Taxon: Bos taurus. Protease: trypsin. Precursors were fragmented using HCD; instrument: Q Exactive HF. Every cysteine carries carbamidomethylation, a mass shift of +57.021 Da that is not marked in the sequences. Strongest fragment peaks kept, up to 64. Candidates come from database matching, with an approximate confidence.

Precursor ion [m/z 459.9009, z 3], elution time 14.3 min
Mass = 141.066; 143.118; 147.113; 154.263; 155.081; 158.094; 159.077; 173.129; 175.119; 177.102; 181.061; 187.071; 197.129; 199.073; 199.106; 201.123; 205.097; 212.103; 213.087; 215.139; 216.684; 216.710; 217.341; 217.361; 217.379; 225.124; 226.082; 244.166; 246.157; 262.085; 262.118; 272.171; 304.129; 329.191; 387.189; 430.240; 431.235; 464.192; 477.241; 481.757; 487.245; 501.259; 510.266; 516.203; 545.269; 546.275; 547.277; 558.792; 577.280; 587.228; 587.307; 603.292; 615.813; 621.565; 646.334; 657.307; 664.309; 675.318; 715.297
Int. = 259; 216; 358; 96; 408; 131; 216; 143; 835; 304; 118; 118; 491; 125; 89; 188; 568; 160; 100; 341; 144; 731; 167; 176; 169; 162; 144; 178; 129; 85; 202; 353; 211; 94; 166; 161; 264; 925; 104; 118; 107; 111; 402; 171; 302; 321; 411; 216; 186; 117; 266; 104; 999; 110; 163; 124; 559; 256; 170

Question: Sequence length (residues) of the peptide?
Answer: 14 residues.

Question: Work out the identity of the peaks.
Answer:
m/z 175.119: y1+ +R
m/z 547.277: y5+
m/z 431.235: y8++ +ASR
m/z 481.757: y9++ +T
m/z 510.266: y10++ +G
m/z 558.792: y11++ +P
m/z 587.307: y12++ +G
m/z 615.813: y13++ +G
m/z 205.097: b2+ +FG
m/z 262.118: b3+ +G
m/z 675.318: b8+
m/z 158.094: y1-NH3+
m/z 501.259: y10-H2O++
m/z 657.307: b8-H2O+
m/z 177.102: a2+
m/z 212.103: int GGP

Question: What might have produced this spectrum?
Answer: {"FGGPGTASRPSSTR": 0.99}

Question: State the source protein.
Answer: Vimentin (VIM, P48616), residues 15 to 28.

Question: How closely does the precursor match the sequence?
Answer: theoretical_mz=459.9005; error=+0.9 ppm.

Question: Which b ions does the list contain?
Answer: b2, b3 and b8.